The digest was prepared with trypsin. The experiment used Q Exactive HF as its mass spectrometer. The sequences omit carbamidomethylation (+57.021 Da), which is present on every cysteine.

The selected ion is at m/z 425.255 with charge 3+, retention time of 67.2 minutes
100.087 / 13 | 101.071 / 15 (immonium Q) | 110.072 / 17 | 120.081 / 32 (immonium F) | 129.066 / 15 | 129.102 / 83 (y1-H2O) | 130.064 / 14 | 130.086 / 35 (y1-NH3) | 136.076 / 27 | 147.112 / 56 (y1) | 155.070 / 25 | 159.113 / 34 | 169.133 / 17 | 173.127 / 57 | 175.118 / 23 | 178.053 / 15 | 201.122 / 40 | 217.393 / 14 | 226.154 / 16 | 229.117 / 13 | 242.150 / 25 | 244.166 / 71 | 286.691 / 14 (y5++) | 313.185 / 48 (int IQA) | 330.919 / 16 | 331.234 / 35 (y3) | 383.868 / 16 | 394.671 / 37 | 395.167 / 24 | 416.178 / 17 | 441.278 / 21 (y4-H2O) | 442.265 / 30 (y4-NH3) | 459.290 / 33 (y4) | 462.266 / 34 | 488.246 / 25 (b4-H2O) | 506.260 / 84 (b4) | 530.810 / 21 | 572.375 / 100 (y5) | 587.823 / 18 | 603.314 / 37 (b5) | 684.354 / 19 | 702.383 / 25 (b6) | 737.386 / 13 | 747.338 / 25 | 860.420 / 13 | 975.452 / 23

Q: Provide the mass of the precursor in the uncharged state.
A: 1272.743 Da, where the mass equals 3 times (m/z − 1.00728).

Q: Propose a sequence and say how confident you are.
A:
1. KFTEPVIQALK	99%

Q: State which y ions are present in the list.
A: y1, y3, y4 and y5.

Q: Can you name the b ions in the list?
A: b4, b5 and b6.

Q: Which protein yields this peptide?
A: lipoate--protein ligase (BATR1942_02735, A0ABM5LUJ0), residues 101 to 111.